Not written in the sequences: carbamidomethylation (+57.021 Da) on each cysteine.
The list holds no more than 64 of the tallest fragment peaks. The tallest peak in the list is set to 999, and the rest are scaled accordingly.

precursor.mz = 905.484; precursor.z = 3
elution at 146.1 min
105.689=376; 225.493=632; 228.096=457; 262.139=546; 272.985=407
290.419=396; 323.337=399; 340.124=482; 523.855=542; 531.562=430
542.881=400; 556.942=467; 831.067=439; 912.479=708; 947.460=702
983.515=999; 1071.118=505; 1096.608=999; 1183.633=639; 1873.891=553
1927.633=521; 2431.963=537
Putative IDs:
* ANLNYTAQALIISSASIAAFFITADK (60%)
* something else (40%)
Fragment assignments:
y2	262.139
y8	912.479
b9	947.460
y9	983.515
y10	1096.608
y11	1183.633

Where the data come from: The study asks how loss of mitochondrial tRNA and ribosomal protein genes has reshaped the mitochondrial translation machinery, by comparing proteomes of purified mitochondria, purified chloroplasts and total leaf tissue across flowering plants with different mitochondrial gene content. Two biological replicates were taken per species and sample type. This subset holds the Arabidopsis thaliana purified chloroplast replicates. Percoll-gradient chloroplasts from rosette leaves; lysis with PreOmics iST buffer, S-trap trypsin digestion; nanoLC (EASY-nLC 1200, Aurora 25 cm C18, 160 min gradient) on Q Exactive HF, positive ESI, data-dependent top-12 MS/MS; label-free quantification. Experimental condition: organism: Arabidopsis thaliana; strain: Col-0; material: purified chloroplasts from rosette leaves; time: about 9 weeks after sowing; medium: potting mix, short day (10 h light); extract: PreOmics iST lysis, S-trap tryptic digest. Proteolysis: trypsin. How were the spectra acquired? On Q Exactive HF, using HCD.